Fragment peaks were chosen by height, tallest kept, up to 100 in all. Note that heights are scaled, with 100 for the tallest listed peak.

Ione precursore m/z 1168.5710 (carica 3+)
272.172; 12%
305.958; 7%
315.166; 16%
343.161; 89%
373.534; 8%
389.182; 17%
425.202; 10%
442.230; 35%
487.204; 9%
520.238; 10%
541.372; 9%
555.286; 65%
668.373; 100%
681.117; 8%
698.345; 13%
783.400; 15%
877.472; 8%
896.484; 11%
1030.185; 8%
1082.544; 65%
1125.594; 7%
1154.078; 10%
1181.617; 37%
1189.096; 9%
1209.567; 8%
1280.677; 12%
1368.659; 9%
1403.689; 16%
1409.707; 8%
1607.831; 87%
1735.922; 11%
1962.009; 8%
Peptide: DNLVLEDEAEAPTQENKPTEVVGEIDIPDAPR, probable, 90%
Modifications: none
Molecular formula: C149H239N39O58
Monoisotopic mass: 3502.6951 Da
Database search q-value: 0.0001
Protein: Uncharacterized protein YFR016C (YFR016C, P43597)
Species: Saccharomyces cerevisiae
Precursor neutral mass: 3502.691 Da
Peak assignments:
m/z 272.172: y2 +PR
m/z 555.286: y5 +PDA
m/z 668.373: y6 +I
m/z 783.400: y7 +D
m/z 896.484: y8 +I
m/z 1082.544: y10 +GE
m/z 1181.617: y11 +V
m/z 1280.677: y12 +V
m/z 1607.831: y15 +PTE
m/z 1735.922: y16 +K
m/z 343.161: b3 +DNL
m/z 442.230: b4 +V
m/z 425.202: b4-NH3
m/z 315.166: a3
m/z 487.204: LEDE internal
m/z 698.345: PTQENK internal

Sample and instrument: Sample origin: Saccharomyces cerevisiae. The sample was digested using trypsin. Spectra were acquired on Q Exactive HF.